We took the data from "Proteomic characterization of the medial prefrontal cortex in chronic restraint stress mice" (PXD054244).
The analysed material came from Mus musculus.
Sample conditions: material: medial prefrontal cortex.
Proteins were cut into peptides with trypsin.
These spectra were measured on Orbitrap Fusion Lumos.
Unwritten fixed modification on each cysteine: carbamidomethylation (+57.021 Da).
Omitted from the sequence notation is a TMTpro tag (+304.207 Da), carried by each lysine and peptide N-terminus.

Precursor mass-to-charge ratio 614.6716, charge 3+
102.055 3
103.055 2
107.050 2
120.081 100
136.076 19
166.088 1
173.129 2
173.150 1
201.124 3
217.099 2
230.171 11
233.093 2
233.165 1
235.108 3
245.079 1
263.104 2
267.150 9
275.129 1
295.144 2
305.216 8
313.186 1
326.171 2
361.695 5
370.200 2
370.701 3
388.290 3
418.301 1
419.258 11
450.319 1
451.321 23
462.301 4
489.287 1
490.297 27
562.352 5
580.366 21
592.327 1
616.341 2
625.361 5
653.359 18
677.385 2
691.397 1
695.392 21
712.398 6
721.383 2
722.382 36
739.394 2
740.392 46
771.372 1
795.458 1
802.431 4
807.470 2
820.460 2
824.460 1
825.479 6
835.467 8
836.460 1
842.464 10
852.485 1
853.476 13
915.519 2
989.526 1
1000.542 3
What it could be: {"NAYSIFFDEK": "confident"}
Modifications: only the fixed ones
Explained intensity: 86%
Bonds covered: 9 of 9
Protein match: Synaptotagmin-12 (Syt12, Q920N7)
Position in protein: 211-220
Taxon: Mus musculus
Measured neutral mass: 1840.993 Da
Explained peaks: 451.32 = y1, 580.37 = y2, 695.39 = y3, 842.46 = y4, 989.53 = y5, 419.26 = b1, 490.30 = b2, 653.36 = b3, 740.39 = b4, 853.48 = b5, 1000.54 = b6, 562.35 = y2-18, 677.39 = y3-18, 722.38 = b4-18, 835.47 = b5-18, 462.30 = a2, 625.36 = a3, 712.40 = a4, 825.48 = a5, 173.13 = int SI-28, 201.12 = int SI, 235.11 = int AY, 245.08 = int DE, 263.10 = int FD, 267.15 = int FF-28, 295.14 = int FF, 102.06 = Imm-E, 120.08 = Imm-F, 136.08 = Imm-Y, 305.22 = tag ion